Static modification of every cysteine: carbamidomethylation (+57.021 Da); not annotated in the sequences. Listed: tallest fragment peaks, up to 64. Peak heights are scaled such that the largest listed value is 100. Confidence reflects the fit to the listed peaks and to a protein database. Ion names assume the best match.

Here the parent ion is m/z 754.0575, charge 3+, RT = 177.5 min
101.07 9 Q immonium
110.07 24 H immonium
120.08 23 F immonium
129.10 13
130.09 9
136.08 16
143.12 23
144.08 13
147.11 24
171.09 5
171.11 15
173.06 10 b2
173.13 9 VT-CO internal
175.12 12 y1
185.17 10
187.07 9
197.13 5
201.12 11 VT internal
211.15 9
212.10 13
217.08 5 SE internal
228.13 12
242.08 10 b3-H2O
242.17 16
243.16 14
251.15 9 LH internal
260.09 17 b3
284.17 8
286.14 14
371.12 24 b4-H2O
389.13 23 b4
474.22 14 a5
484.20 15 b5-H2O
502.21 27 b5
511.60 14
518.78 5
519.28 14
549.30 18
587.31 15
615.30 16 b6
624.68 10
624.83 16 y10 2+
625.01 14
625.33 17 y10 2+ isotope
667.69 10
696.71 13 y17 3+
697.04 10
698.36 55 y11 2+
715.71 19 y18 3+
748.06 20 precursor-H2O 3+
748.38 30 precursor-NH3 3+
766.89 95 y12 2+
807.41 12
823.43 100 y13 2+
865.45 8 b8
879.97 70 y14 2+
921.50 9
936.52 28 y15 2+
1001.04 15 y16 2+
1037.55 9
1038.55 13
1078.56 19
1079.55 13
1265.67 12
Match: DGSELILHFVTQCNTRLTR - very high, 99%
Monoisotopic mass: 2259.1430 Da; Taxon: Homo sapiens

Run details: The biological source of the sample is Homo sapiens. Sample conditions: method: Q Exactive, LC-MS/MS. Digestion was done with trypsin. Fragmentation by HCD.